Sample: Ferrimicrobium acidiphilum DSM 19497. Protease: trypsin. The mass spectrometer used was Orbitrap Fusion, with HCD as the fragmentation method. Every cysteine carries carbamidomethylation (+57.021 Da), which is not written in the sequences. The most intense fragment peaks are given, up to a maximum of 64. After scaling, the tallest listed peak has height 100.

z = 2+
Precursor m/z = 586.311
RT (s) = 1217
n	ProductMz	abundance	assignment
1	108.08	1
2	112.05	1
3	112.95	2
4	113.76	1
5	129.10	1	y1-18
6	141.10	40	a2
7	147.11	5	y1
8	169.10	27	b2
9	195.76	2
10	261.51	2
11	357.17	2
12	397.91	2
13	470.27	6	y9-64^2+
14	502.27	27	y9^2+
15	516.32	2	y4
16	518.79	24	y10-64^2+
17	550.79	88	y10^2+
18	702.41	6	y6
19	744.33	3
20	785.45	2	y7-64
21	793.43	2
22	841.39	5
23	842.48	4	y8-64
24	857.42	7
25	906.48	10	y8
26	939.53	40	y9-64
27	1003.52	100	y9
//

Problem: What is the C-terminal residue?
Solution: Lysine, written K.

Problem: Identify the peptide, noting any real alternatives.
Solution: APPGM(+15.99)SVQQIK [98%]

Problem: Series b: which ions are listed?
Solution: b2.

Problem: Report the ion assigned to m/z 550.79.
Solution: The ion at m/z 550.79 is y10^2+, corresponding to the last 10 residues (PPGMSVQQIK), charge 2+.

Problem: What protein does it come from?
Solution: Phage tail sheath protein (FEAC_28460, A0A0D8FR14), residues 290 to 300.

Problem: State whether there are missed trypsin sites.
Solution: No missed cleavages.